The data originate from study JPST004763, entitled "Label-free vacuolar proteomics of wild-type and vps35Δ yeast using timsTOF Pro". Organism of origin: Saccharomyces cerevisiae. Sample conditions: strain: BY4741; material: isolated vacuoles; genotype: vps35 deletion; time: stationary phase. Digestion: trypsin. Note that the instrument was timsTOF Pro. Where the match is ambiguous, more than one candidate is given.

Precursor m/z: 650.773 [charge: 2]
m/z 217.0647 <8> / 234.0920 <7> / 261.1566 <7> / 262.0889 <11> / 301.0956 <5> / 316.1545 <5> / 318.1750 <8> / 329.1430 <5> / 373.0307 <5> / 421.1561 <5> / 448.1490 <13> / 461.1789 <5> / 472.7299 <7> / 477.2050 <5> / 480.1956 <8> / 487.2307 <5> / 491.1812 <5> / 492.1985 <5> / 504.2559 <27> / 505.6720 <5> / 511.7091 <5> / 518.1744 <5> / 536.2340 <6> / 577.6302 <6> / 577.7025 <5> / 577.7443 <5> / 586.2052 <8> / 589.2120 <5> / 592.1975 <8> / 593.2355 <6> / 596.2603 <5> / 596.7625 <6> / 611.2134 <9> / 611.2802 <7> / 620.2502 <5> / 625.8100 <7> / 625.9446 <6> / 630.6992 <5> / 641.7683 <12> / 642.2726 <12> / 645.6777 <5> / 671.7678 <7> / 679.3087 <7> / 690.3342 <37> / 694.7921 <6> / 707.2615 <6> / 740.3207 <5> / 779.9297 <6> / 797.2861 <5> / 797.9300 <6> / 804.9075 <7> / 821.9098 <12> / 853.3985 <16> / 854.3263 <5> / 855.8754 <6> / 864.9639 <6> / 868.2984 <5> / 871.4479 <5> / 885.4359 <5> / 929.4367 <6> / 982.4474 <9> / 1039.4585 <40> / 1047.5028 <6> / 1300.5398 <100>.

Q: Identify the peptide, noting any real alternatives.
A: C[Carbamidomethyl]TGEYWWGNK
How sure: 99%

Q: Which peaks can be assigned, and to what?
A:
261.1566 y2+
318.1750 y3+
504.2559 y4+
690.3342 y5+
853.3985 y6+
982.4474 y7+
1039.4585 y8+
262.0889 b2+
448.1490 b4+
611.2134 b5+
797.2861 b6+
487.2307 y4-NH3+
301.0956 b3-H2O+
234.0920 a2+
641.7683 prec-H2O++
642.2726 prec-NH3++
1300.5398 prec+

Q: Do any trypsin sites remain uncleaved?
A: No missed cleavages.